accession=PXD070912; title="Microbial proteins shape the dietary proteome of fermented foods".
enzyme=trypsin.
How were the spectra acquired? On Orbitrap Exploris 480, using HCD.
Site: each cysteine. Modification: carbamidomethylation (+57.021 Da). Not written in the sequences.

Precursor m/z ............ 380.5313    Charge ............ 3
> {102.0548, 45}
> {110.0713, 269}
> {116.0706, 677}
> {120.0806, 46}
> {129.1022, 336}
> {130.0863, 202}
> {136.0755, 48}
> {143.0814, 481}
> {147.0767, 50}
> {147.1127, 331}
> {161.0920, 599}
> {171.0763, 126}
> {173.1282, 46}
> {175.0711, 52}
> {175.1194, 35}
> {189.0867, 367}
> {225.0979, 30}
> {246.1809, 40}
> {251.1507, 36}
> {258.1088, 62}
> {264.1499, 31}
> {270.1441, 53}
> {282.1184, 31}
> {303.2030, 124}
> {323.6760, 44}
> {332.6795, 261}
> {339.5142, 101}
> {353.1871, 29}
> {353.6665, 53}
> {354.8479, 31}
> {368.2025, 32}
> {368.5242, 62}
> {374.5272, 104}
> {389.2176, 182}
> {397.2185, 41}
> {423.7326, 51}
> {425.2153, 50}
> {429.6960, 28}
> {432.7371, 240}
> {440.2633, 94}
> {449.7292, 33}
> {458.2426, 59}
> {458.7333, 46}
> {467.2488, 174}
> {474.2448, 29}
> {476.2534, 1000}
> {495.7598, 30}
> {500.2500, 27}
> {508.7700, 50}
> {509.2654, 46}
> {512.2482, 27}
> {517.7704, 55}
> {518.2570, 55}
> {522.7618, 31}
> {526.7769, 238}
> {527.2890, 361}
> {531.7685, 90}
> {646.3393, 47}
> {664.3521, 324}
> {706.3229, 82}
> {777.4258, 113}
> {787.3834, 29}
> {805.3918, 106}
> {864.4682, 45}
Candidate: STSSLHSHGVK, probability 99%
Monoisotopic mass: 1138.5731 Da
Precursor mass error: -0.9 ppm
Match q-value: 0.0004
Peptide ends: one end was not made by the enzyme
Residues whose order the peaks leave open: none
Assignments:
ion	m/z
imm(H)	110.0713
y1-18	129.1022
y1-17	130.0863
internal-SS-28	147.0767
y1	147.1127
a2	161.0920
b2-18	171.0763
internal-SS	175.0711
b2	189.0867
internal-HS	225.0979
y2	246.1809
internal-LH	251.1507
b3-18	258.1088
y5^2	264.1499
internal-SHG	282.1184
y3	303.2030
y6-18^2	323.6760
y6^2	332.6795
p-18^3	374.5272
y7^2	389.2176
y8-18^2	423.7326
internal-SSLH	425.2153
y8^2	432.7371
y4	440.2633
y9-18^2	467.2488
y9^2	476.2534
y10-18^2	517.7704
y10^2	526.7769
y5	527.2890
y6-18	646.3393
y6	664.3521
y8	864.4682